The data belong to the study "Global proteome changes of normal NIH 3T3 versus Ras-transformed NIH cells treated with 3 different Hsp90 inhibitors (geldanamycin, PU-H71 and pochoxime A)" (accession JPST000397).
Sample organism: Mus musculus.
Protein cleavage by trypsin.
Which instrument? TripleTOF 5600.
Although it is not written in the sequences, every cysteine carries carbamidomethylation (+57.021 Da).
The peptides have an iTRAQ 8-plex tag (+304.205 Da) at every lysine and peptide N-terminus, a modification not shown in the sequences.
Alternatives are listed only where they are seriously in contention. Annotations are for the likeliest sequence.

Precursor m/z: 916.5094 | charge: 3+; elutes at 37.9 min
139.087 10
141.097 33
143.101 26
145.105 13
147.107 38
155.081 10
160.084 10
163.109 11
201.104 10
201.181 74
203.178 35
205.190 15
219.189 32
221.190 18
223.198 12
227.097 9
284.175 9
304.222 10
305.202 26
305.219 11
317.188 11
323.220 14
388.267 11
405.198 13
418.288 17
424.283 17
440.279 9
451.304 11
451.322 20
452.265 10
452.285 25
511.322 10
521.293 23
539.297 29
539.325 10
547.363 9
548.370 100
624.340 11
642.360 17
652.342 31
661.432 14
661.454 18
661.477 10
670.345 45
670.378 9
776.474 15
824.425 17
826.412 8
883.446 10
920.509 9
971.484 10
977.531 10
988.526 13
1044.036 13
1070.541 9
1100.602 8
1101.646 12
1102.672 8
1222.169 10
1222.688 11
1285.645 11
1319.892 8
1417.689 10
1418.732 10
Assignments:
451.322  y(1) +K
548.370  y(2) +P
661.454  y(3) +I
776.474  y(4) +D
1101.646  y(7) +PEV
452.285  b(1) +F
670.345  b(3) +SM
824.425  b(5) +PG
971.484  b(6) +F
1044.036  b(14)++
1100.602  b(15)++ +I
521.293  b(2)-H2O
652.342  b(3)-H2O
977.531  b(13)-H2O++
424.283  a(1)
511.322  a(2)
642.360  a(3)
920.509  int. PGFKGE
Top candidate: FSMPGFKGEGPEVDIPK, 99%
Chemical formula: C105[13C]21H199N28[15N]3O34S; Theoretical neutral mass: 2746.5132 Da; Explained intensity: 36%; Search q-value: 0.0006; Organism: Mus musculus; Neutral mass: 2746.506 Da; Residues whose order the peaks leave open: S2-M3, P4-G5, K7-G10, P11-V13